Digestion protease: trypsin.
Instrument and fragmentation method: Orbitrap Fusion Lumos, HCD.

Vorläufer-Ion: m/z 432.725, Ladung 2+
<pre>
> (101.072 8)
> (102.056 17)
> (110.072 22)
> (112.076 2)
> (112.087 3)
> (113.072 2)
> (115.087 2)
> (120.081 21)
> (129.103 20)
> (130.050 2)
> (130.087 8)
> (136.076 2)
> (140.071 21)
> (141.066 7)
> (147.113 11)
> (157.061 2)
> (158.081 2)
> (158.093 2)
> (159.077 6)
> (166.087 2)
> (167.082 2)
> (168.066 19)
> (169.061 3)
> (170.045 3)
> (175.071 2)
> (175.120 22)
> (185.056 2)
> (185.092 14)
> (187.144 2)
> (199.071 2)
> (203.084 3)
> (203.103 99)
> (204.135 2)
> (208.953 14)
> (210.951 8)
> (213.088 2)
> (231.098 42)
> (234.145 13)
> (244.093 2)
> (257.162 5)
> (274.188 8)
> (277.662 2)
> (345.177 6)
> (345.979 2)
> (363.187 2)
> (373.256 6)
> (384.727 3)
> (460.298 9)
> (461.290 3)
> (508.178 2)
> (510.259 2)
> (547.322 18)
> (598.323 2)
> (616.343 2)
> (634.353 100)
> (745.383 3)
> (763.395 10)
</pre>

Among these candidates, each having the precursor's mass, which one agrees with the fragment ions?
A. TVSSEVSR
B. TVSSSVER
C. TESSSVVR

Option C. Number of matched b and y ions: 2 for A, 2 for B and 7 for C.

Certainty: high
Ions assigned:
y6: 634.353
a2: 203.103
b2: 231.098
y1: 175.120
y5: 547.322
immonium E: 102.056
y7: 763.395
y2: 274.188
y3: 373.256
y2-NH3: 257.162
y7-H2O: 745.383
immonium R-NH3: 112.087
internal SS: 175.071
y1-NH3: 158.093
internal SS-H2O: 157.061
y6-H2O: 616.343
b2-H2O: 213.088